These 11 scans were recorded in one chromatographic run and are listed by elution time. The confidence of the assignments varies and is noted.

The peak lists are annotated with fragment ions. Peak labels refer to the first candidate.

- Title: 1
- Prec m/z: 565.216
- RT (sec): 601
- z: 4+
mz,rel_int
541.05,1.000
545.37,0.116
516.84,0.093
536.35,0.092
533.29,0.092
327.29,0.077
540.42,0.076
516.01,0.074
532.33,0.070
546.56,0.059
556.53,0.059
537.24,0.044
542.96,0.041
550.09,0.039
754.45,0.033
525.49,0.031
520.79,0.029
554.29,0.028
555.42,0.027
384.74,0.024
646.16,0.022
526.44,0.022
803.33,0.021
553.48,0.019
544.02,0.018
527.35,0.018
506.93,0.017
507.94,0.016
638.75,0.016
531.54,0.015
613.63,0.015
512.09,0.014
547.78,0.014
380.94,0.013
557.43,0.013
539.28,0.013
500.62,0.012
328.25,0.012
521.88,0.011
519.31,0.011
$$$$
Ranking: not identified

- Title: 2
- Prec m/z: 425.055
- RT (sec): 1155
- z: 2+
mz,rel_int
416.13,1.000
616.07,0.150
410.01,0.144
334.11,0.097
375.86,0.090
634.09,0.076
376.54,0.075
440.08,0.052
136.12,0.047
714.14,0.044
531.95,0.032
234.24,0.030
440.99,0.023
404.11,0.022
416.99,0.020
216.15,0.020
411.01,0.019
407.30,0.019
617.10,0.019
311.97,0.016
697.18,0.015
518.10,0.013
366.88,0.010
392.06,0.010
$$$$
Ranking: unidentified

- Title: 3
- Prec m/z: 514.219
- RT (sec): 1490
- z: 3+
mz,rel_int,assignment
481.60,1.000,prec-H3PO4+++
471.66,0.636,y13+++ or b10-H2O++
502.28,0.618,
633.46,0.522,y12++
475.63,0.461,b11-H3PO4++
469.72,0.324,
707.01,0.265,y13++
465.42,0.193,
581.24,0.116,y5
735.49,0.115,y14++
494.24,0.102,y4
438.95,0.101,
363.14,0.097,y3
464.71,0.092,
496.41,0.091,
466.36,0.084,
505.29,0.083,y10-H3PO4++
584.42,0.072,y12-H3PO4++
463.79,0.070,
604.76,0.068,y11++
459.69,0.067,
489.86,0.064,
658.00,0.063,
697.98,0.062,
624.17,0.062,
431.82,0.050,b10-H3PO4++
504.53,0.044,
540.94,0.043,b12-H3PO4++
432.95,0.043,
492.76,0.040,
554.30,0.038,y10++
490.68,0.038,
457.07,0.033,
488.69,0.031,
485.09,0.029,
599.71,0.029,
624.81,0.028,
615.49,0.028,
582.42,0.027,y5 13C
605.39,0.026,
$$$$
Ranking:
* AGFGTKGS[Phospho]SSSMTSR - 40%
* AGFGTKGSS[Phospho]SSMTSR - 30%
* AGFGTKGSSS[Phospho]SMTSR - 20%
Protein match: Desmin (Des, P31001) | Protein positions: 38-52 | Species: Mus musculus

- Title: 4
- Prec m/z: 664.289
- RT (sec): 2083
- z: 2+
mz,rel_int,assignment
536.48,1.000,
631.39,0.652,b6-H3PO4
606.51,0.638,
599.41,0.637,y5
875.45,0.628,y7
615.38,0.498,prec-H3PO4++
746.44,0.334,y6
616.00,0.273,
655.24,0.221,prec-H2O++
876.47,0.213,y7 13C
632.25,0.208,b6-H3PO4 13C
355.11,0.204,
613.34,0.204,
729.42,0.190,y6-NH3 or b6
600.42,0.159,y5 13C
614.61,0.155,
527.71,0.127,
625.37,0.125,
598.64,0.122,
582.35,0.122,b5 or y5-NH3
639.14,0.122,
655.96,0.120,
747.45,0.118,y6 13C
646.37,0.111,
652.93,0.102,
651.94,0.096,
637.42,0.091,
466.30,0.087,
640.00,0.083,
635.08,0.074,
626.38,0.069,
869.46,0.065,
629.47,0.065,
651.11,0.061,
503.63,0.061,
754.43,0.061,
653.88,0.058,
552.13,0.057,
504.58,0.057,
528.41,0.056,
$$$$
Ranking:
* AS[Phospho]TIEM[Oxidation]PQQAR - 60%
* AST[Phospho]IEM[Oxidation]PQQAR - 30%
Protein match: Phospholamban (Pln, P61014) | Protein positions: 15-25 | Species: Mus musculus

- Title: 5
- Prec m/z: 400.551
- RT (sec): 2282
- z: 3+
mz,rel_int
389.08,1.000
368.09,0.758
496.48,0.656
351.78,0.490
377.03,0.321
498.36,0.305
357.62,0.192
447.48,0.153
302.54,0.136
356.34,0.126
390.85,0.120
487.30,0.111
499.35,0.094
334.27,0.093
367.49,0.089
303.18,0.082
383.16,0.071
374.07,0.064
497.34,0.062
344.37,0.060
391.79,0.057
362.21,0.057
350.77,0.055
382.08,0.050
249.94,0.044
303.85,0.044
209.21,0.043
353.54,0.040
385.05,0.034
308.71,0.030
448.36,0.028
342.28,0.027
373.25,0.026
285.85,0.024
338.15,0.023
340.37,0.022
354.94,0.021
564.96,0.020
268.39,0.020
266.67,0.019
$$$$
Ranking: none found

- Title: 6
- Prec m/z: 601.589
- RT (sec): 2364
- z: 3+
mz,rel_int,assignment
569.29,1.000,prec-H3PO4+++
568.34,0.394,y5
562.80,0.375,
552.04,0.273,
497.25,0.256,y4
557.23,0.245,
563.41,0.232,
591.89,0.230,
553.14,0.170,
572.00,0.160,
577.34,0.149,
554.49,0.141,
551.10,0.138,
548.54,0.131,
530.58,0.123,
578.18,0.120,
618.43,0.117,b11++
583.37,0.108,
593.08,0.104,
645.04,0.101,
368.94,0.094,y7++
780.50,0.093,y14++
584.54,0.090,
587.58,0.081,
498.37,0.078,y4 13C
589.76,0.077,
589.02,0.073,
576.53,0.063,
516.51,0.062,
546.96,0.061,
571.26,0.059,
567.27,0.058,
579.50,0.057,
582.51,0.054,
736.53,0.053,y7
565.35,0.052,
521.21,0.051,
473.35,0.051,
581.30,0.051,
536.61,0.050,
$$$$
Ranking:
* ENPPS[Phospho]PPTS[Phospho]PAAPQPR - 80%
* ENPPS[Phospho]PPT[Phospho]SPAAPQPR - 10%
Protein match: Swi5-dependent recombination DNA repair protein 1 homolog (Sfr1, Q8BP27) | Species: Mus musculus

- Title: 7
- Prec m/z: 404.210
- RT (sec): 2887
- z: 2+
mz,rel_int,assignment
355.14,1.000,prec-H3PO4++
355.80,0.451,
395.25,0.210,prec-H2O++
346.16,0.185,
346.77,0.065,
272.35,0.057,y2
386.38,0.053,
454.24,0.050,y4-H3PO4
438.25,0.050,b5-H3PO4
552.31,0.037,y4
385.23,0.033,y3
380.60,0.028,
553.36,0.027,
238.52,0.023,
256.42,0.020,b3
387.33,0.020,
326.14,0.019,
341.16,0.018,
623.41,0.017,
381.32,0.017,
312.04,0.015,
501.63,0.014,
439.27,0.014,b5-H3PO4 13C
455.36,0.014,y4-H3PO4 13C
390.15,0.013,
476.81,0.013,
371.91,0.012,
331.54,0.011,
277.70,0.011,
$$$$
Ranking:
* GVVS[Phospho]IPR - 70%
* other - 30%

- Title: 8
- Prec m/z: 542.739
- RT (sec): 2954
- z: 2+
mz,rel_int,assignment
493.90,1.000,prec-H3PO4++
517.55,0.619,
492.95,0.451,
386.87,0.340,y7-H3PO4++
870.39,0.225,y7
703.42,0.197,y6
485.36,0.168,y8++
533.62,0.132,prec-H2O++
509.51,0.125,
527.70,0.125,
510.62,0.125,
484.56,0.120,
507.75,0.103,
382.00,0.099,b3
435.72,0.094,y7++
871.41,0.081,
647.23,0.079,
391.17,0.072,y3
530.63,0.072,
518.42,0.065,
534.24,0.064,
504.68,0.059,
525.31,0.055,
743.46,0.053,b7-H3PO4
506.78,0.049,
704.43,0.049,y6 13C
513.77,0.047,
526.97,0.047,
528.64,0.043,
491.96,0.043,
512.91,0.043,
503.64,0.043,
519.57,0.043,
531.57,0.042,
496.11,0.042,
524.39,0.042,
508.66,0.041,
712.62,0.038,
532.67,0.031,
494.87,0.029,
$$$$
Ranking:
* DVS[Phospho]PSQFPK - 85%
* other - 15%
Mods: phosphorylation on S3 | Calculated monoisotopic mass: 1083.4638 Da | Protein match: Nascent polypeptide-associated complex subunit alpha, muscle-specific form (Naca, P70670) | Protein positions: 927-935 | Species: Mus musculus

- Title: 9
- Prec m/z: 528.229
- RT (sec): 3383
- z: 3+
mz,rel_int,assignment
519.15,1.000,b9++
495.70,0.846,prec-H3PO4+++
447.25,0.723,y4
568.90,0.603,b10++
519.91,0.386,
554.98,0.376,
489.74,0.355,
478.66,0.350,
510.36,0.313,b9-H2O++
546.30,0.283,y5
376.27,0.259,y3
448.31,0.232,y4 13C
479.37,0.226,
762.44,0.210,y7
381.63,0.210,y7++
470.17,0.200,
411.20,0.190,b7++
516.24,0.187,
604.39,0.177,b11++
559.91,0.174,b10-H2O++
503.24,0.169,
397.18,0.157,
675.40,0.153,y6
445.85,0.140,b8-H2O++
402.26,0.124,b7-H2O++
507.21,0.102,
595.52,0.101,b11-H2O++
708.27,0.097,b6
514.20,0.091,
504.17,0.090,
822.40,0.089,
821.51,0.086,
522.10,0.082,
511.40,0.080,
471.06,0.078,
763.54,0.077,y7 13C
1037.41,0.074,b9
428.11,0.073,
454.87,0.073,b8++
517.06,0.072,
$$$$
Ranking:
* TGS[Phospho]HNMLSEVANSR - 70%
* T[Phospho]GSHNMLSEVANSR - 25%
Protein match: Protein phosphatase 1 regulatory subunit 12B (Ppp1r12b, Q8BG95) | Protein positions: 444-457 | Species: Mus musculus

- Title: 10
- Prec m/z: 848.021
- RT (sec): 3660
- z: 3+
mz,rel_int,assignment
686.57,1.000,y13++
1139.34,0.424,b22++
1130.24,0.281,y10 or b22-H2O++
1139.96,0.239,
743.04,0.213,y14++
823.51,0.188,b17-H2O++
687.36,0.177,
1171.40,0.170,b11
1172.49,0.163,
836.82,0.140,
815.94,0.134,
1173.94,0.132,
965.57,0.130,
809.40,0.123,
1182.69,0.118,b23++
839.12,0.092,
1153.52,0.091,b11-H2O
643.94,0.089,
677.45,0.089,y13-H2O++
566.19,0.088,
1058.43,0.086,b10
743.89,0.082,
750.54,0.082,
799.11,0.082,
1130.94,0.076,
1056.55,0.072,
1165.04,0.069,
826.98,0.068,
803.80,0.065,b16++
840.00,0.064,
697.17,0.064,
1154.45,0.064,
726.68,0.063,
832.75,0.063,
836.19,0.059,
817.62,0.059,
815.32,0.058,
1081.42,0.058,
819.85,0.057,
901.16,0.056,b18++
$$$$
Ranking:
* TLSQS[Phospho]SESGTLPSGPPGHTM[Oxidation]EVSC[Carbamidomethyl] - 25%
* TLS[Phospho]QSSESGTLPSGPPGHTM[Oxidation]EVSC[Carbamidomethyl] - 20%
* TLSQSS[Phospho]ESGTLPSGPPGHTM[Oxidation]EVSC[Carbamidomethyl] - 20%
* TLSQSSES[Phospho]GTLPSGPPGHTM[Oxidation]EVSC[Carbamidomethyl] - 15%
* other - 20%

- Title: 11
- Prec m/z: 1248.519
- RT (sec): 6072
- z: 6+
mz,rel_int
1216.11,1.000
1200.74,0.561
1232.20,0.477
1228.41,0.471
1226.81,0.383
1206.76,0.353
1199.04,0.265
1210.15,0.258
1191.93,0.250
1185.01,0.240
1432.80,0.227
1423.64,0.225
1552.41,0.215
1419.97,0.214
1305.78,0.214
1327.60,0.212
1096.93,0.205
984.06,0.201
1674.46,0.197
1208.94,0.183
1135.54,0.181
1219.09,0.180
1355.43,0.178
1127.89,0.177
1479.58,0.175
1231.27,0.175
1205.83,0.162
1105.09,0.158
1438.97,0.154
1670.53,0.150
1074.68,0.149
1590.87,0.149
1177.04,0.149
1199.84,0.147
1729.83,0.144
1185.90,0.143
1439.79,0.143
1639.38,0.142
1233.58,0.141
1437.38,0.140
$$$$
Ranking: not identified

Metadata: This one is from Mus musculus. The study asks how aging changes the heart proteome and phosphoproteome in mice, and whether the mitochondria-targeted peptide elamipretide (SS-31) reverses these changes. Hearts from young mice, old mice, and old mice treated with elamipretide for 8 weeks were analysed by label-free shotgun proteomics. Conditions of this sample: material: heart; extract: phosphopeptide enrichment (Fe-IMAC); method: LTQ Orbitrap Velos, CID ion trap MS/MS. Proteolysis was carried out with trypsin. The method of fragmentation was CID. Fragment masses are of low resolution, good to about 0.5 m/z.